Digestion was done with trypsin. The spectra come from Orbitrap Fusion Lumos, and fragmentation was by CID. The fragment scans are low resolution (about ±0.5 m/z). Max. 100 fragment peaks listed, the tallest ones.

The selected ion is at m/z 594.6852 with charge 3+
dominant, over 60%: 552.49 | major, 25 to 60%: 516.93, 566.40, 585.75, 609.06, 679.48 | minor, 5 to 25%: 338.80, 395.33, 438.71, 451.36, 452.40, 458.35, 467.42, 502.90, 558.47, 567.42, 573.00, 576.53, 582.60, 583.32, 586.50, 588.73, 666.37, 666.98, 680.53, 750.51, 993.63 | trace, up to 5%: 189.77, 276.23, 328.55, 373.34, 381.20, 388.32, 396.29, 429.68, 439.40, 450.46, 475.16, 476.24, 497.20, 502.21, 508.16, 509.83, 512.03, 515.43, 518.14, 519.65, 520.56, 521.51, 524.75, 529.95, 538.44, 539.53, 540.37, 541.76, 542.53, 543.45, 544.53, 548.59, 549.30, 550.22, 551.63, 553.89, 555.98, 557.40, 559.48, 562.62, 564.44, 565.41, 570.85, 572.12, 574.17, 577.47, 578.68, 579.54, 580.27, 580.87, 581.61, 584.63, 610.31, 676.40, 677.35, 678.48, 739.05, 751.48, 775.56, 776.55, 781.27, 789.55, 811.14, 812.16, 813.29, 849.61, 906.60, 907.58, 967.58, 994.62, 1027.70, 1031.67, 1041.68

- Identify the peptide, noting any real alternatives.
  [TMTpro]-SFHISGVALDK[TMTpro]
Chance of being right: 0.99

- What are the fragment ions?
  b8(2+) 552.49, b7(2+) 516.93, y2 566.40, b9(2+) 609.06, y3 679.48, y4 750.51, b10(2+) 666.37, b6(2+) 467.42, y1 451.36, precursor-H2O(3+) 588.73, b4(2+) 395.33, b3(2+) 338.80, b5(2+) 438.71, y2 13C 567.42, y7 993.63, y3 13C 680.53, y1 13C 452.40, y4 13C 751.48, y6 906.60, b3 676.40, y8(2+) 553.89, b4 789.55, b3 13C 677.35, y5 849.61, y6 13C 907.58, y7 13C 994.62

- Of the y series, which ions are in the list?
  y1, y2, y3, y4, y5, y6, y7 and y8.

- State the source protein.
  39 kDa FK506-binding nuclear protein (Fkbp39, P54397), residues 22 to 32.

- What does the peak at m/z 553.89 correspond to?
  m/z 553.89, ion y8(2+), the last 8 residues (ISGVALDK), charge 2+.